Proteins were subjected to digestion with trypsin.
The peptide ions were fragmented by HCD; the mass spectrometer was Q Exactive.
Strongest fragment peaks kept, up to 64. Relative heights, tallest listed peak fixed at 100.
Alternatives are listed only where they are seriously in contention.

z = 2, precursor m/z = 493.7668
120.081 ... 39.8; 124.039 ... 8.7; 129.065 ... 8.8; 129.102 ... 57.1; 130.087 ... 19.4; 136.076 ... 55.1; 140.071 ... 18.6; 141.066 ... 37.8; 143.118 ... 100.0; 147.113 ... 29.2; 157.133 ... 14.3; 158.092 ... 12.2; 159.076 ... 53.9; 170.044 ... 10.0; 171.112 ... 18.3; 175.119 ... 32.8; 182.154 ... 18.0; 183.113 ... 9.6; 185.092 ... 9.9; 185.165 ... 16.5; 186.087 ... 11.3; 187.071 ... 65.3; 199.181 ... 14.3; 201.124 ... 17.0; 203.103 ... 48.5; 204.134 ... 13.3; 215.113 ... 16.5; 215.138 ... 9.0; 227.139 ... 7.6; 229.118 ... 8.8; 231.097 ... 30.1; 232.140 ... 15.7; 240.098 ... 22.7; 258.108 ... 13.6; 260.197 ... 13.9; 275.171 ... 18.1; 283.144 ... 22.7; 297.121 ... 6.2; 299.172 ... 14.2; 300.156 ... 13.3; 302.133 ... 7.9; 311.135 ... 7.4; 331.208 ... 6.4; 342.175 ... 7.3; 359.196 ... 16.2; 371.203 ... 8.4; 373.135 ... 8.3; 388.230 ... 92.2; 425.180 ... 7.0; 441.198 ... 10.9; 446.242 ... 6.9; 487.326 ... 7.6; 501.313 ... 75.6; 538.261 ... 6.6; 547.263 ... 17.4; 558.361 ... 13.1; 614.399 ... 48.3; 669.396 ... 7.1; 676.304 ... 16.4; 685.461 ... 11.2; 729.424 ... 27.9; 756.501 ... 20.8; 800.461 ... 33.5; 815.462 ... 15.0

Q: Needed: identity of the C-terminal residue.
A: R = arginine.

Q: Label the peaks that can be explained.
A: 175.119 (y1 +R) | 232.140 (y2 +G) | 331.208 (y3 +V) | 388.230 (y4 +G) | 501.313 (y5 +I) | 614.399 (y6 +L) | 729.424 (y7 +D) | 800.461 (y8 +A) | 187.071 (b2 +GE) | 258.108 (b3 +A) | 373.135 (b4 +D) | 158.092 (y1-NH3) | 215.113 (y2-NH3) | 371.203 (y4-NH3) | 240.098 (b3-H2O) | 159.076 (a2) | 300.156 (ADL internal)

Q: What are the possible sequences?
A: GEADLIGVGR [confident]

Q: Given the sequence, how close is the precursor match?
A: With a calculated m/z of 493.7669, the error comes to -0.2 ppm.